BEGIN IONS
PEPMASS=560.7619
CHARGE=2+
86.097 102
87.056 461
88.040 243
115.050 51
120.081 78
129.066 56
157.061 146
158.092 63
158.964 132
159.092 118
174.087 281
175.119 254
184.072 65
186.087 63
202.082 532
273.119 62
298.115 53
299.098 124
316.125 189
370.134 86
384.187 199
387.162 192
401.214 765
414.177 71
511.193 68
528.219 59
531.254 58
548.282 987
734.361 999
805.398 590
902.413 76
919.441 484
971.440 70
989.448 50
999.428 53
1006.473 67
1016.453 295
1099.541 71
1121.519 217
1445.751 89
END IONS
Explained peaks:
y5 734.361
y4 548.282
y3 401.214
y6 805.398
b2 202.082
y7 919.441
a1 87.056
a2 174.087
y1 175.119
y3-NH3 384.187
b4 387.162
b3 316.125
b3-NH3 299.098
imm. W 159.092
b4-NH3 370.134
imm. F 120.081
y7-NH3 902.413
y8 1006.473
b2-H2O 184.072
internal NA 186.087
y1-NH3 158.092
internal SNA 273.119
y4-NH3 531.254
b3-H2O 298.115
y8-NH3 989.448
Suggested sequence: NSNAWFPER - 0.99
Monoisotopic mass: 1119.5098 Da; Intensity explained: 80%; Source protein: Uncharacterized protein (NCAV_0096, A0A2K5ANS5); Location: 128-136; Organism: Candidatus Nitrosocaldus; Residues the ladder does not order: P7-E8

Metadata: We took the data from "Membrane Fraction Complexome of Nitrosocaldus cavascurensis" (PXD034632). The biological material was derived from Candidatus Nitrosocaldus cavascurensis. Sample details: material: cell membrane fraction; medium: freshwater medium with 1 mM ammonium chloride and 1 mM pyruvate; setting: bioreactor batch culture at 68 °C, pH 7.0; extract: n-dodecyl-beta-D-maltoside solubilized membrane proteins, blue-native PAGE gel bands. Proteolytic enzyme: trypsin. The mass spectrometer was Q Exactive HF. The software merged each recognised isotope cluster into one peak at charge 1.